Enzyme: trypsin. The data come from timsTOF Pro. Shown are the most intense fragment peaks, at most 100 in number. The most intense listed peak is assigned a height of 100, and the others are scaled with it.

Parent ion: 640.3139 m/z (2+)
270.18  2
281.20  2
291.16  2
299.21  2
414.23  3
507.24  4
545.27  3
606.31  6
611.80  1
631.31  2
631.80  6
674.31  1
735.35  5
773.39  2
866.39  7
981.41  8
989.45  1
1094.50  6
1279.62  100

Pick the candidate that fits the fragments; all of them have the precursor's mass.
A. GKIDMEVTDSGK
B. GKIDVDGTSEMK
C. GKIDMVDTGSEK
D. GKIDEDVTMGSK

GKIDMEVTDSGK, listed as A. Matched b and y fragment ions: 14 for A, 6 for B, 8 for C and 8 for D.

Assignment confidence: 99%
Peak annotations:
281.20,b3-H2O+
291.16,y3+
299.21,b3+
414.23,b4+
507.24,y5+
545.27,b5+
606.31,y6+
611.80,y11++
631.31,precursor-H2O++
631.80,precursor-NH3++
674.31,b6+
735.35,y7+
773.39,b7+
866.39,y8+
981.41,y9+
989.45,b9+
1094.50,y10+
1279.62,precursor+